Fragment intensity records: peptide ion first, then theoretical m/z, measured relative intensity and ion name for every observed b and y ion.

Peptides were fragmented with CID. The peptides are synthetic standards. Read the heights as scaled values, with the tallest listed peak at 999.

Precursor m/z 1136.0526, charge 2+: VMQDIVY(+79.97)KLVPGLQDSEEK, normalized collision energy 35
474.202	20	b4
492.230	30	y4
587.286	20	b5
607.257	20	y5
683.846	20	b11++
686.354	30	b6
735.316	30	y6
899.455	10	y15++
905.421	40	y8
929.384	70	b7
956.969	10	y16++
1002.474	999	y9
1020.998	20	y17++
1057.479	40	b8
1086.518	90	y18++
1101.542	120	y10
1170.563	130	b9
1214.626	50	y11
1269.631	500	b10
1342.721	30	y12
1366.684	20	b11
1536.790	20	b13
1585.751	40	y13
1684.819	30	y14
1779.875	20	b15

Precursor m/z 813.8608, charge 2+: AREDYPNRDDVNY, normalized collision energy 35
357.188	50	b3
472.215	859	b4
501.741	30	b8++
559.255	210	b9++
616.768	999	b10++
635.278	130	b5
635.770	50	y10++
666.302	70	b11++
723.324	240	b12++
732.331	370	b6
778.342	30	y12++
781.348	20	y6
846.374	20	b7
992.443	150	y8
1155.506	809	y9
1270.533	30	y10
1399.576	30	y11

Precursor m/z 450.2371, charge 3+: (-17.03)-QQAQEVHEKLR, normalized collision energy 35
175.119	30	y1
240.098	300	b2
273.174	20	y4++
288.203	40	y2
311.135	190	b3
341.703	240	y5++
391.238	280	y6++
416.298	80	y3
439.194	539	b4
455.759	190	y7++
519.788	290	y8++
545.341	100	y4
555.307	999	y9++
568.236	50	b5
682.399	30	y5

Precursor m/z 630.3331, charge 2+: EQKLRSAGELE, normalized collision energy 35
261.145	250	y2
500.265	125	b9++
501.783	375	y9++
556.807	749	b10++
565.812	999	y10++
655.389	125	b5
761.379	250	y7
813.458	375	b7
874.463	250	y8
999.522	250	b9
1002.558	125	y9

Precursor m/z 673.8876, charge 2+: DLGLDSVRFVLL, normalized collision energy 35
229.118	50	b2
245.186	160	y2
286.140	20	b3
344.254	20	y3
373.750	50	y6++
399.224	40	b4
417.266	50	y7++
428.730	130	b8++
474.779	80	y8++
491.323	80	y4
502.264	80	b9++
514.251	80	b5
551.798	420	b10++
559.832	280	y10++
601.283	20	b6
608.340	999	b11++
616.374	50	y11++
647.424	100	y5
700.351	70	b7
746.492	50	y6
833.524	20	y7
856.452	80	b8
948.551	60	y8
1003.521	40	b9
1061.635	10	y9
1102.589	569	b10
1118.657	60	y10
1215.673	80	b11

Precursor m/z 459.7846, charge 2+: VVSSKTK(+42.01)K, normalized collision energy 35
147.113	60	y1
199.144	220	b2
251.155	10	b5++
273.684	10	y4++
286.176	60	b3
301.679	60	b6++
317.218	80	y2
360.716	569	y6++
373.208	160	b4
410.250	300	y7++
418.266	200	y3
501.303	40	b5
546.361	230	y4
602.351	100	b6
633.393	210	y5
720.425	999	y6
772.456	70	b7
819.493	20	y7

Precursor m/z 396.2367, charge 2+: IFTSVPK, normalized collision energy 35
244.166	45	y2
261.160	348	b2
362.207	30	b3
430.266	45	y4
531.314	999	y5
678.382	151	y6

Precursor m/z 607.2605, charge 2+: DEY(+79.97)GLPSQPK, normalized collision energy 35
244.166	50	y2
245.077	40	b2
372.224	10	y3
459.256	20	y4
485.226	20	y8++
488.106	90	b3
545.128	80	b4
549.747	10	y9++
556.309	999	y5
658.212	350	b5
669.393	30	y6
726.414	150	y7
969.444	160	y8
970.355	100	b8

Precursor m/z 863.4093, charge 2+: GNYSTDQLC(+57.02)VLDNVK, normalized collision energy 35
335.135	60	b3
360.224	120	y3
422.167	40	b4
475.251	519	y4
523.215	30	b5
588.335	549	y5
602.306	50	y10++
638.242	60	b6
652.829	30	y11++
687.404	340	y6
696.345	90	y12++
766.300	90	b7
777.877	430	y13++
834.898	30	y14++
847.434	999	y7
879.384	150	b8
960.518	529	y8
1039.415	70	b9
1088.577	320	y9
1138.483	190	b10
1203.604	400	y10
1251.567	250	b11
1304.651	300	y11
1366.594	120	b12
1391.683	350	y12
1480.637	40	b13
1579.706	130	b14

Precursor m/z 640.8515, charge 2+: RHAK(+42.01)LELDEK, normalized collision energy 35
276.155	210	y2
294.167	20	b2
324.701	10	b5++
365.204	20	b3
389.222	60	b6++
391.182	70	y3
445.764	30	b7++
494.271	10	y8++
503.277	110	b8++
504.266	140	y4
535.310	90	b4
562.801	20	y9++
567.799	80	b9++
633.309	60	y5
648.394	50	b5
746.393	50	y6
777.437	280	b6
890.521	170	b7
916.499	30	y7
987.536	30	y8
1005.548	999	b8
1124.595	60	y9
1134.590	270	b9

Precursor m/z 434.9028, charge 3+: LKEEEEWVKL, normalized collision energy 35
132.102	70	y1
242.186	160	b2
260.197	330	y2
273.176	300	y4++
315.161	190	b5++
337.697	40	y5++
359.265	629	y3
371.229	280	b3
379.682	709	b6++
402.219	20	y6++
472.722	260	b7++
500.271	70	b4
522.256	90	b8++
531.261	70	y8++
545.345	999	y4
586.303	370	b9++
595.309	470	y9++
629.314	170	b5
674.387	160	y5
758.357	240	b6
803.430	10	y6
944.436	30	b7
1043.504	110	b8